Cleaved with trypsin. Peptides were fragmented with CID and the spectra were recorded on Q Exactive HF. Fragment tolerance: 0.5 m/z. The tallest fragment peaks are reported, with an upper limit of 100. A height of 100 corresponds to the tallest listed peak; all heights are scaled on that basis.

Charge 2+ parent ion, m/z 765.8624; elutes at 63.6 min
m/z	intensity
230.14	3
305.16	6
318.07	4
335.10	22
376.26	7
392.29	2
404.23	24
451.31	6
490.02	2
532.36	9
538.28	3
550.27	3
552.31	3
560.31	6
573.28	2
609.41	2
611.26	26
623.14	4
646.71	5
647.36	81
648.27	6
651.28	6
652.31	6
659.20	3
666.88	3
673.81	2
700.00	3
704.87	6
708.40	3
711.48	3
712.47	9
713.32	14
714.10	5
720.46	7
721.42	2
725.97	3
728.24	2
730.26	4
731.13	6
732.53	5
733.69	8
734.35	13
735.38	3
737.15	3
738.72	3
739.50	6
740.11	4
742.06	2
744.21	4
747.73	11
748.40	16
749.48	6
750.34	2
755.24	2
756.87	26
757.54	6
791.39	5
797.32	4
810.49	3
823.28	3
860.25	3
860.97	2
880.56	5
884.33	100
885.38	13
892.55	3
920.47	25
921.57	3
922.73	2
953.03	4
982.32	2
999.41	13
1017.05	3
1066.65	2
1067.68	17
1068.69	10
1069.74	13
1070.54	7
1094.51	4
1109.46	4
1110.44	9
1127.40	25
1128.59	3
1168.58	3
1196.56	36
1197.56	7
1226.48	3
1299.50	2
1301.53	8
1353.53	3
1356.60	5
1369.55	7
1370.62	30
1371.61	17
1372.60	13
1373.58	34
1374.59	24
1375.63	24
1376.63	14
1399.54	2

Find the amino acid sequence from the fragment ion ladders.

Precursor m/z 765.8624 at 2+ works out to 1529.710 Da neutral mass.

y fragments, read from the C-terminus, starting with one water and one proton (19.018):
y2 335.10: +316.08 = possibly C(+57.02) + R
y4 611.26: +276.16 = possibly E + F, or E + M(+15.99), or L/I + Y
y? 797.32: +186.06 = possibly W, or A + D, or E + G, or S + V
y? 884.33: +87.01 = S
y? 999.41: +115.08 = D
y? 1127.40: +127.99 = Q
The gap from the last y ion to the whole peptide (MH+) is 403.32, which corresponds to V with the terminal +304.21

With a proton (1.007) as the starting point, the b ladder from the N-terminus reads:
b1 404.23: +403.22 = V with the terminal +304.21
b2 532.36: +128.13 = Q
b3 647.36: +115.00 = D
b4 734.35: +86.99 = S
b5 791.39: +57.04 = G
b6 920.47: +129.08 = E
b8 1196.56: +276.09 = possibly E + F, or E + M(+15.99), or L/I + Y
b9 1356.60: +160.04 = C(+57.02)
From the end of the b ladder to the whole peptide (MH+, less water): 156.11 = R

Reading, N- to C-terminus: (tmtpro)-VQDSGE<276.09>C(cam)R (unresolved stretches are given as masses).

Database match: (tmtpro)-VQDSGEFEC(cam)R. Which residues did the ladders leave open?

The gap of 276.09 is FE, calculated 276.111.
The peptide's calculated mass is 1529.710 Da.

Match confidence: confident
Interpreted peaks:
| m/z | ion |
|---|---|
| 335.10 | y2 |
| 611.26 | y4 |
| 797.32 | y6 |
| 884.33 | y7 |
| 999.41 | y8 |
| 1127.40 | y9 |
| 404.23 | b1 |
| 532.36 | b2 |
| 647.36 | b3 |
| 734.35 | b4 |
| 791.39 | b5 |
| 920.47 | b6 |
| 1196.56 | b8 |
| 1356.60 | b9 |
| 318.07 | y2-NH3 |
| 982.32 | y8-NH3 |
| 1109.46 | y9-H2O |
| 1110.44 | y9-NH3 |
| 376.26 | a1 |
| 1168.58 | a8 |
| 756.87 | precursor-H2O++ |
| 648.27 | b3 isotope |
| 735.38 | b4 isotope |
| 885.38 | y7 isotope |
| 921.57 | b6 isotope |
| 1128.59 | y9 isotope |
| 1197.56 | b8 isotope |